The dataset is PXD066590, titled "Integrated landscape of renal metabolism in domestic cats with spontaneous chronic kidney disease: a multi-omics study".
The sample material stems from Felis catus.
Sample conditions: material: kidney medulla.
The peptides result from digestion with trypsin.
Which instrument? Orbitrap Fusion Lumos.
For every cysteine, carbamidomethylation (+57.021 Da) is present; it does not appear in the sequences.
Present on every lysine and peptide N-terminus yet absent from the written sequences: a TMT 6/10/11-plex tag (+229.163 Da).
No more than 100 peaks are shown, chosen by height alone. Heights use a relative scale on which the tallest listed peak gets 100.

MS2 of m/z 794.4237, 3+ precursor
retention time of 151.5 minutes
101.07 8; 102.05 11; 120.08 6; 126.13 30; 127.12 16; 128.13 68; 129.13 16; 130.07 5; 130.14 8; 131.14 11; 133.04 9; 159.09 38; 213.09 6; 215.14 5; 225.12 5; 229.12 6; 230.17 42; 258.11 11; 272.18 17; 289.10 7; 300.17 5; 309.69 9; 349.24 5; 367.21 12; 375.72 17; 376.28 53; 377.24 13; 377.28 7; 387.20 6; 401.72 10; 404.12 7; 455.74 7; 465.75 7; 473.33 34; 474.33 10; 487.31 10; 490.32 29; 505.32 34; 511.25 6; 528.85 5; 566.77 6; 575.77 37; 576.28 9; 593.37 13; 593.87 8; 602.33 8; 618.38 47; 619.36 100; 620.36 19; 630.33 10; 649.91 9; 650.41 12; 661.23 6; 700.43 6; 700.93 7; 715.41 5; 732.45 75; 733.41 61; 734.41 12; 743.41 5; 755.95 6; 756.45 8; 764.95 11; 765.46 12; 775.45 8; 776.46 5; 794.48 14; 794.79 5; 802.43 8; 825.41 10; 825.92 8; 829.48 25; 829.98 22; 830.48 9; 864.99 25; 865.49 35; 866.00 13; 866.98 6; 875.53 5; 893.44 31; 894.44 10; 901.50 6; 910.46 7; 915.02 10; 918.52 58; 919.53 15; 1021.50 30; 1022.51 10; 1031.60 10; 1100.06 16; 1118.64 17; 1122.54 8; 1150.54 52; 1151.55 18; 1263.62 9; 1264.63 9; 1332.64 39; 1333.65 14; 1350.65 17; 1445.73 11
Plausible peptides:
1. FLQDCQELSLWINEK 99%
Modified residues: only the fixed ones; Molecular formula: C102[13C]8H171N23[15N]2O31S; Calculated monoisotopic mass: 2380.2503 Da; Cleavages seen: 14 of 14; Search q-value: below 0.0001; Source protein: Spectrin beta chain (SPTBN1, A0ABI7VQT8); Species: Felis catus; Order taken from the database: none
Annotation: {"619.36": "y_3", "732.45": "y_4", "128.13": "reporter ion", "733.41": "b_4", "918.52": "y_5", "376.28": "y_1", "1150.54": "b_7", "618.38": "b_3", "230.17": "cleaved tag", "1332.64": "b_9-H2O", "159.09": "imm. W", "505.32": "y_2", "893.44": "b_5", "1021.50": "b_6", "126.13": "reporter ion", "490.32": "b_2", "620.36": "y_3 isotope", "1151.55": "b_7 isotope", "1350.65": "b_9", "272.18": "internal LW-CO", "1118.64": "y_7", "129.13": "reporter ion", "127.12": "reporter ion", "919.53": "y_5 isotope", "1333.65": "b_9-H2O isotope", "377.24": "b_1", "734.41": "b_4 isotope", "131.14": "reporter ion", "258.11": "internal QE", "1445.73": "b_10-H2O", "102.05": "imm. E", "487.31": "y_2-H2O", "894.44": "b_5 isotope", "1031.60": "y_6", "1022.51": "b_6 isotope", "133.04": "imm. C(cam)", "1264.63": "b_8 isotope", "1263.62": "b_8", "130.14": "reporter ion", "1122.54": "a_7", "101.07": "imm. Q", "602.33": "y_3-NH3", "377.28": "y_1 isotope", "404.12": "internal QDC", "289.10": "internal CQ", "387.20": "internal SLW", "901.50": "y_5-NH3", "120.08": "imm. F", "349.24": "a_1", "715.41": "y_4-NH3", "300.17": "internal LW"}